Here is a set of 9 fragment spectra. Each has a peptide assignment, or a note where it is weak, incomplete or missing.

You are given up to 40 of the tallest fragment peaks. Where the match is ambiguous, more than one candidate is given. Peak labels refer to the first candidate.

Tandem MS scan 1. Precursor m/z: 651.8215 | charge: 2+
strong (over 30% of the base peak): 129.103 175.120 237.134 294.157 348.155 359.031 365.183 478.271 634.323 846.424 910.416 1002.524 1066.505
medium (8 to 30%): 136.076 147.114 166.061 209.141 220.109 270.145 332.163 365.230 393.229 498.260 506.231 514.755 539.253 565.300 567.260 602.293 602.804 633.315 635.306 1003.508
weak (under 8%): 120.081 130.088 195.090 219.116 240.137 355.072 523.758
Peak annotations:
175.120,y1
209.141,a2
237.134,b2
294.157,b3
365.230,a4
393.229,b4
602.293,y11++
910.416,y8
1066.505,y10
Peptide: VHGVPM[+15.9949]STATMR
How sure: 55%
Also possible: VHGVPMSTATM[+15.9949]R (35%)
The site of the modification is ambiguous.

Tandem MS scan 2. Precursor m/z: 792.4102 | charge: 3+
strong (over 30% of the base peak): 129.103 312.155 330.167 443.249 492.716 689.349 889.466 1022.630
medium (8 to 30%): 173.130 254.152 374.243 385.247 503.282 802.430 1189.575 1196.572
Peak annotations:
129.103,y1-H2O
173.130,a2
312.155,b3-H2O
330.167,b3
374.243,y3
443.249,b4
503.282,y4
689.349,y6
802.430,y7
889.466,y8
1189.575,y11
Peptide: LSELLGVEVVM[+15.9949]ANDSIGEEVQK
How sure: 90%
Also possible: n/a
Monoisotopic mass: 2374.1938 Da | Matched intensity: 76%

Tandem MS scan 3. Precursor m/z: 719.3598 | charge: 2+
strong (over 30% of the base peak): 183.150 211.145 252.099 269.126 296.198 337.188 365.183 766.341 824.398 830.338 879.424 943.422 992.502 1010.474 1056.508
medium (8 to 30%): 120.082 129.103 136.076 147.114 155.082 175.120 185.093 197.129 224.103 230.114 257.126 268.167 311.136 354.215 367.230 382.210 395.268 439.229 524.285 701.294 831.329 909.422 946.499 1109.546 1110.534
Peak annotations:
136.076,imm(Y)
175.120,y1
252.099,b3-NH3
268.167,internal-GPI
269.126,b3
354.215,a4
365.183,b4-NH3
382.210,b4
439.229,y3
701.294,y5
766.341,y6-CH4SO
830.338,y6
879.424,y7-CH4SO
943.422,y7
992.502,y8-CH4SO
1056.508,y8
Peptide: NGPIILEM[+15.9949]DTYR
How sure: 99%
Also possible: n/a
Monoisotopic mass: 1436.6970 Da | Matched intensity: 52%

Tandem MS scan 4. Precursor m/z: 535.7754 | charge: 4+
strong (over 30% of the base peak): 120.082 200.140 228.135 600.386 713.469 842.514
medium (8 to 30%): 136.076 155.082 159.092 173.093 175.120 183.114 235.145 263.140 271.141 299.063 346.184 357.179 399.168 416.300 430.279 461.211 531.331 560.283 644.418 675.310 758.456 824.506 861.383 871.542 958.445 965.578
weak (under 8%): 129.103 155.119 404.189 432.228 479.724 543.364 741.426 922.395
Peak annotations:
120.082,imm(F)
173.093,a2
175.120,y1
200.140,y3-NH3++
416.300,y3
531.331,y4
644.418,y5
741.426,y6-NH3
758.456,y6
871.542,y7
Peptide: EAFDFRPGM[+15.9949]MAINLDLKR
How sure: 45%
Also possible: EAFDFRPGMM[+15.9949]AINLDLKR (40%)
The site of the modification is ambiguous.

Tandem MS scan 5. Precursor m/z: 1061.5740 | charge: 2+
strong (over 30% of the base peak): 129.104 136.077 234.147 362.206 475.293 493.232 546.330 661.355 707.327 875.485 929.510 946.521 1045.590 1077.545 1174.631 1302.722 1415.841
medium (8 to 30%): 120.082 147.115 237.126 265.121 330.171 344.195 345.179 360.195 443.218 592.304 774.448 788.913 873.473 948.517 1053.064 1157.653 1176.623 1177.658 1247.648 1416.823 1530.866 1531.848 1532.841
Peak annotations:
129.104,y1-H2O
136.077,imm(Y)
147.115,y1
234.147,y2
237.126,a2
265.121,b2
344.195,y3-H2O
345.179,y3-NH3
360.195,b3-H2O
362.206,y3
443.218,internal-LDVD
475.293,y4
493.232,b4
546.330,y5
592.304,b5
661.355,y6
707.327,b6
774.448,y7
788.913,b14++
875.485,y8
929.510,y17++
946.521,y9
948.517,b8
1045.590,y10
1053.064,precursor-NH3++
1077.545,b9
1174.631,y11
1176.623,b10
1247.648,b11
1302.722,y12
1415.841,y13
1530.866,y14
Peptide: YTLDVDLKEVATLDALQSK
How sure: 99%
Also possible: n/a
Monoisotopic mass: 2121.1205 Da | Matched intensity: 89%

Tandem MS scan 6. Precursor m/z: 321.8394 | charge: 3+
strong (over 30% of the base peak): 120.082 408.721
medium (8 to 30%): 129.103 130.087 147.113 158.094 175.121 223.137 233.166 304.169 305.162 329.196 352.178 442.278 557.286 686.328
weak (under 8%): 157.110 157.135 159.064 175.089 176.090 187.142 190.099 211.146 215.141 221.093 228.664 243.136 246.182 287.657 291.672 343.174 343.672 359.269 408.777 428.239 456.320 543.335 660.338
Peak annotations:
120.082,imm(F)
157.110,y1-H2O
158.094,y1-NH3
175.121,y1
215.141,internal-LE-CO
223.137,y3++
233.166,a2
243.136,internal-LE
287.657,y4++
343.174,y5-H2O++
352.178,y5++
408.721,y6++
428.239,y3-NH3
557.286,y4-NH3
686.328,y5-NH3
Peptide: FLEENRR
How sure: 99%
Also possible: n/a
Monoisotopic mass: 962.4934 Da | Matched intensity: 65%

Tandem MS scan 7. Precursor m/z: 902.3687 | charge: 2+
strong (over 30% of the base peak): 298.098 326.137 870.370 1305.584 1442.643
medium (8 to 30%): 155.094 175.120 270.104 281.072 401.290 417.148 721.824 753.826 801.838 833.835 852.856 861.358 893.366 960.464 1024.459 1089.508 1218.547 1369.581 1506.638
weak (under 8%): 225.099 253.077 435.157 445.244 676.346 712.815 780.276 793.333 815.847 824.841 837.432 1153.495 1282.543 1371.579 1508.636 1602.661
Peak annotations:
175.120,y1
225.099,internal-HS
270.104,a2
298.098,b2
401.290,y3
417.148,b3-H2O
435.157,b3
676.346,y5
721.824,y12-CH4SO++
753.826,y12++
780.276,b6
801.838,y13-CH4SO++
824.841,y13-H2O++
833.835,y13++
870.370,precursor-CH4SO++
893.366,precursor-H2O++
960.464,y8-CH4SO
1024.459,y8
1089.508,y9-CH4SO
1153.495,y9
1218.547,y10-CH4SO
1282.543,y10
1305.584,y11-CH4SO
1369.581,y11
1442.643,y12-CH4SO
1506.638,y12
1602.661,y13-CH4SO
Peptide: HC[+57.0215]HSEESNM[+15.9949]C[+57.0215]DLLR
How sure: 99%
Also possible: n/a
Monoisotopic mass: 1802.7134 Da | Matched intensity: 78%

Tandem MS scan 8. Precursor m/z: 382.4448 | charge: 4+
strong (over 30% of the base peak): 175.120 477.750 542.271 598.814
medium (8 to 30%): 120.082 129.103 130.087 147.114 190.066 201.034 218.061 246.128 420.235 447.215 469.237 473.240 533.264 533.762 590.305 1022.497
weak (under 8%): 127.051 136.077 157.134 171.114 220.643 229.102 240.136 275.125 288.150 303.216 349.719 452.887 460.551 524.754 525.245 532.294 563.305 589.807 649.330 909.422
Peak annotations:
171.114,b2
175.120,y1
190.066,internal-GC[+57.0215]-CO
218.061,internal-GC[+57.0215]
220.643,y3++
303.216,y2
420.235,y6++
452.887,y10+++
469.237,y7-NH3++
477.750,y7++
533.264,y8-H2O++
533.762,y8-NH3++
542.271,y8++
589.807,y9-H2O++
590.305,y9-NH3++
598.814,y9++
Peptide: LGC[+57.0215]IEDRENHKR
How sure: 99%
Also possible: n/a
Monoisotopic mass: 1525.7420 Da | Matched intensity: 66%

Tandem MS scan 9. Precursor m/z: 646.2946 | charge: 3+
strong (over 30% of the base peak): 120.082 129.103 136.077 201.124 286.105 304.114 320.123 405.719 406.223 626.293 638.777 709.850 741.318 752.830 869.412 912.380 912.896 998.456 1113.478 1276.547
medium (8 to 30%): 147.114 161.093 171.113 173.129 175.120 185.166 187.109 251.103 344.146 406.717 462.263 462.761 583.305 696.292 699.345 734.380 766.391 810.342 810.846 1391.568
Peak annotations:
120.082,imm(F)
136.077,imm(Y)
171.113,b2
175.120,y1
251.103,internal-SY
320.123,internal-GFD
344.146,internal-DLD
626.293,y5
638.777,y10++
696.292,y11++
741.318,y6
752.830,y12++
810.342,y13++
810.846,y13++ iso1
869.412,y7
912.380,y15++
998.456,y8
1113.478,y9
1276.547,y10
1391.568,y11
Peptide: IGFDLDYDEKDSSYNR
How sure: 99%
Also possible: n/a
Monoisotopic mass: 1935.8487 Da | Matched intensity: 58%

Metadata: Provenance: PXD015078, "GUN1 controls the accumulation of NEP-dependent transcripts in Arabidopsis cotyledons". Derived from Arabidopsis thaliana. Digestion: trypsin. The data come from Q Exactive.